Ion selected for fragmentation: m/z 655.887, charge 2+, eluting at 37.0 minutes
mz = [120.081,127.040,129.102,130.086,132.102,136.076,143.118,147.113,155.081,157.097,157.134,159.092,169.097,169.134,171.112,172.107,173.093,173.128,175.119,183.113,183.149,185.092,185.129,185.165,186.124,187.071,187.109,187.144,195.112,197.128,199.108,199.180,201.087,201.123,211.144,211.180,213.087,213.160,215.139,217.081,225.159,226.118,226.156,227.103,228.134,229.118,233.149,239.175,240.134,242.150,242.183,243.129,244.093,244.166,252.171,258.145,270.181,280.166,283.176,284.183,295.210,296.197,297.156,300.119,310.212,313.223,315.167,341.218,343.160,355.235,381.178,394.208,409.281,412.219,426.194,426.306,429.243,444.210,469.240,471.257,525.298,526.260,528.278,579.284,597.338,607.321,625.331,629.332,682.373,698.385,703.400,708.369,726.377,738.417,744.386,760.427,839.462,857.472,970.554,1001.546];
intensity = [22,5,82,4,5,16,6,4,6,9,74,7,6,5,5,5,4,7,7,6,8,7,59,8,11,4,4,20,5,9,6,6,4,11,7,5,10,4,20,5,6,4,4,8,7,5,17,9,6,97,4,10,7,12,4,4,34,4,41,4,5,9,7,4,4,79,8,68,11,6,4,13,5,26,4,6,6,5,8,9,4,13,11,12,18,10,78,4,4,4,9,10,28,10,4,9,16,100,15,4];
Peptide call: AIGVIPGKEGGVTL, 99%
Mods: none | Calculated monoisotopic mass: 1309.7606 Da | Backbone bonds with an ion: 8 of 13 | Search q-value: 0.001 | From protein: Ribosomal protein L28e (AA0117_g4169, A0A177DIL3) | Residues: 53-66 | Cleavage: one end was not made by the enzyme
Matched peaks:
132.10 y1
157.13 a2
185.13 b2
215.14 y2-H2O
233.15 y2
240.13 internal GVT-H2O
242.15 b3
244.09 internal EGG
258.15 internal GVT
270.18 internal IGV
283.18 internal PGK
297.16 internal GKE-H2O
310.21 internal VIP
313.22 a4
315.17 internal GKE
341.22 b4
343.16 internal EGGV
412.22 internal PGKE
429.24 y9++
469.24 internal PGKEG
526.26 internal PGKEGG
703.40 y7
760.43 y8
839.46 y9-H2O
857.47 y9
970.55 y10

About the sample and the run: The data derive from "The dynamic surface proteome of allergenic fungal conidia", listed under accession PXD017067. Recorded for this sample: organism: Alternaria alternata; material: resting conidia. For digestion, trypsin was used. Source instrument: Q Exactive.